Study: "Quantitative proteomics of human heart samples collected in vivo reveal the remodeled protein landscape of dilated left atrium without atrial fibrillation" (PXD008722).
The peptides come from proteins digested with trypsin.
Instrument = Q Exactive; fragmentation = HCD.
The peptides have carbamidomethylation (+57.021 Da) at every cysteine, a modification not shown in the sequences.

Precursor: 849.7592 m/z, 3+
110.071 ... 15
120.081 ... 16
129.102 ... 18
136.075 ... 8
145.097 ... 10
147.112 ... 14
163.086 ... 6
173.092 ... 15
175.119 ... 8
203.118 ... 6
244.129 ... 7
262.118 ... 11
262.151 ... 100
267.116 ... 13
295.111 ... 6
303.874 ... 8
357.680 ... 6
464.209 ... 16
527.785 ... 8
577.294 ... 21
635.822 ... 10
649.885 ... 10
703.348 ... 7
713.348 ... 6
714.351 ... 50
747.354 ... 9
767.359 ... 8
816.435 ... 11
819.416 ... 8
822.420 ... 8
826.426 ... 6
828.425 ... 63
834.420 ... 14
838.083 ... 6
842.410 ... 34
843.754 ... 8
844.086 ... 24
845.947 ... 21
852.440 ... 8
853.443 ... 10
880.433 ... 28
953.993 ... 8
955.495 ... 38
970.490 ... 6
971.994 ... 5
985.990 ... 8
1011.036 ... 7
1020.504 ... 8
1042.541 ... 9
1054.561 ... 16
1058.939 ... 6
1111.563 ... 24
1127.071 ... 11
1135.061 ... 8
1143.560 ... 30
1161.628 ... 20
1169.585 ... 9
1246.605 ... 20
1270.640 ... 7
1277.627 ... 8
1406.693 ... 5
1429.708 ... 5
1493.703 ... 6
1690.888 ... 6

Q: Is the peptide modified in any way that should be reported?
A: Yes. Present: oxidation on M1.

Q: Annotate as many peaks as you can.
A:
y1	175.119
y2	262.151
y4	464.209
y5	577.294
y6	714.351
y6(2+)	357.680
y7	842.410
y8	955.495
y9	1054.561
y9(2+)	527.785
y10	1169.585
y11	1270.640
y11(2+)	635.822
y15(2+)	834.420
y20(2+)	1127.071
b2	295.111
b7	880.433
b11	1277.627
b13	1493.703
b13(2+)	747.354
b17(2+)	985.990
b18(2+)	1042.541
b20(2+)	1143.560
b6-64	703.348
b7-64	816.435
b13-64	1429.708
a2	267.116
a7	852.440
p-64(3+)	828.425
p-18(3+)	843.754
p-17(3+)	844.086
internal KD	244.129
internal FN	262.118
H immonium	110.071
F immonium	120.081

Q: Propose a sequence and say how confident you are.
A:
- M[Oxidation]FNTTRIPGKDTDVLQHLSDSR, probability 99%

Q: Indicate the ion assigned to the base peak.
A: Peak m/z 262.151 -> y2: the last 2 residues (SR), charge 1+.